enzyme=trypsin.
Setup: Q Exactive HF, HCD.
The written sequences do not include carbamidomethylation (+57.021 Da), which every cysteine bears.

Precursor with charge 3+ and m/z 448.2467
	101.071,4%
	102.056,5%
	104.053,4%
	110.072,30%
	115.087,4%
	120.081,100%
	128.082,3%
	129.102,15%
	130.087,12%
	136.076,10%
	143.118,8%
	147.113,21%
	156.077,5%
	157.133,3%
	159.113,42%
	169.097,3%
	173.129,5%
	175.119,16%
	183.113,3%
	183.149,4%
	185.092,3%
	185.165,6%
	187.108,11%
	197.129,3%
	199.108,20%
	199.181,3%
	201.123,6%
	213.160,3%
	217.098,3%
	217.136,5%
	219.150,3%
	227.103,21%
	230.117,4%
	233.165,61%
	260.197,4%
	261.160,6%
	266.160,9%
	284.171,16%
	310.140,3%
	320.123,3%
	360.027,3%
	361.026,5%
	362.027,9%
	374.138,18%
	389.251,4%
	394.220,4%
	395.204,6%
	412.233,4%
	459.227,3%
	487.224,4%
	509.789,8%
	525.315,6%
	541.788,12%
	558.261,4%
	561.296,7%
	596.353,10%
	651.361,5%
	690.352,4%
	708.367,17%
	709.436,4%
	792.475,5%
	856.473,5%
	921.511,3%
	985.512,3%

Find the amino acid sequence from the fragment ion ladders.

The 3+ precursor ion, m/z 448.2467, has neutral mass 1341.718 Da.

y series, C-terminal end first, starting from the mass of water plus a proton (19.018):
y1 147.113: +128.095 = K
y2 284.171: +137.058 = H
y3 412.233: +128.062 = Q
y4 525.315: +113.082 = L/I
y5 596.353: +71.038 = A
y6 709.436: +113.083 = L/I
y7 856.473: +147.037 = M(+15.99)
y8 985.512: +129.039 = E
MH+ exceeds the last y ion by 357.21, corresponding to a gap (residues unknown)

Result: <357.21>EM(ox)LALQHK, incomplete where a mass is shown. I and L are not distinguished.

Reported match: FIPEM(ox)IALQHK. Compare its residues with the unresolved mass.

357.21 Da is FIP, whose residues add up to 357.205.
Peptide mass: 1341.711 Da (calculated).

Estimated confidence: 0.99
Assignments: 120.081 imm(F); 233.165 a2; 110.072 imm(H); 147.113 y1; 227.103 internal PE; 199.108 internal PE-CO; 374.138 internal PEM(ox); 284.171 y2; 129.102 y1-H2O; 541.788 y9²⁺; 130.087 y1-NH3; 596.353 y5; 266.160 y2-H2O; 509.789 y9-CH4SO²⁺; 261.160 b2; 525.315 y4; 395.204 y3-NH3; 792.475 y7-CH4SO; 102.056 imm(E); 856.473 y7; 412.233 y3; 709.436 y6; 558.261 internal PEM(ox)IA; 394.220 y3-H2O; 101.071 imm(Q); 487.224 internal IPEM(ox); 104.053 imm(M); 985.512 y8; 921.511 y8-CH4SO